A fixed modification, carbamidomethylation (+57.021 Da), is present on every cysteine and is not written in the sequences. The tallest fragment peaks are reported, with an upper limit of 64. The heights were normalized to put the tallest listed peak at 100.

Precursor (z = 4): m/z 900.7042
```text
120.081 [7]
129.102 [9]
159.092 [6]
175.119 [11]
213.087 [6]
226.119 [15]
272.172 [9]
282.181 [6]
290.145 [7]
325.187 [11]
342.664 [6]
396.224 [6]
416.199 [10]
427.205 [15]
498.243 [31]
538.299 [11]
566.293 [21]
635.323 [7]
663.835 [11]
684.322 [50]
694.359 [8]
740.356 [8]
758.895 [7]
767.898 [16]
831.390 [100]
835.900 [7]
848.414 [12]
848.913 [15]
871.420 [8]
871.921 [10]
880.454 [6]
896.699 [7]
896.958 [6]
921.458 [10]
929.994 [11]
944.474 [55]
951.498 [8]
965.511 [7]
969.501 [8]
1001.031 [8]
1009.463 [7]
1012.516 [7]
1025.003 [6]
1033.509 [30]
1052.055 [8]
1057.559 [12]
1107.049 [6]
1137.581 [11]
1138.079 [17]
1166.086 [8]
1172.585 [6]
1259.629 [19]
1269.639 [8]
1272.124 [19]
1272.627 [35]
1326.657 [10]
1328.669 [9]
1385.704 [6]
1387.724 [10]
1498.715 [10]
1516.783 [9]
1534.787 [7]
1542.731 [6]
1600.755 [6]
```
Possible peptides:
1) VTVEHPDKLE(-18.01)EKFPQVAATGDGPDIIFWAHDR (confidence 0.30)
2) VTVEHPDKLEE(-18.01)KFPQVAATGDGPDIIFWAHDR (confidence 0.30)
3) VTVEHPD(-18.01)KLEEKFPQVAATGDGPDIIFWAHDR (confidence 0.25)
These differ only in where the modification sits.
Protein match: Maltose/maltodextrin-binding periplasmic protein (malE, P0AEX9)
Neutral mass: 3598.788 Da
Fragment matches for the leading candidate: y1 = 175.119; y2 = 290.145; y3 = 427.205; y4 = 498.243; y5 = 684.322; y5^2+ = 342.664; y6 = 831.390; y6^2+ = 416.199; y7 = 944.474; y8 = 1057.559; y9 = 1172.585; y10 = 1269.639; y10^2+ = 635.323; y11 = 1326.657; y11^2+ = 663.835; y13 = 1498.715; y15^2+ = 835.900; y16^2+ = 871.420; y19^2+ = 1033.509; y20^2+ = 1107.049; b5 = 566.293; b11 = 1259.629; b12 = 1387.724; b12^2+ = 694.359; b13 = 1534.787; b13^2+ = 767.898; b15^2+ = 880.454; b16^2+ = 929.994; b17^2+ = 965.511; b18^2+ = 1001.031; b21^2+ = 1137.581; b22^2+ = 1166.086; b24^2+ = 1272.124; b24^3+ = 848.414; b25^2+ = 1328.669; y19-NH3^2+ = 1025.003; b3-H2O = 282.181; b13-H2O = 1516.783; b13-H2O^2+ = 758.895; a5 = 538.299; internal PD = 213.087; internal PQ = 226.119; internal PQV = 325.187; internal PQVA = 396.224; Imm-F = 120.081; Imm-W = 159.092; y16^2+ M+1 = 871.921; b21^2+ M+1 = 1138.079; b24^2+ M+1 = 1272.627

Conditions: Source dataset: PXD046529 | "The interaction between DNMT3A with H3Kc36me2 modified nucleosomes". The sample derives from Homo sapiens. Recorded for this sample: material: recombinant DNMT3A1 (1-427) in complex with H3Kc36me2 nucleosomes; treatment: EDC/sulfo-NHS cross-linking; extract: gel bands above DNMT3A1 1-427, tryptic digest. Proteins were proteolysed with trypsin. The measurements were made on Orbitrap Fusion Lumos.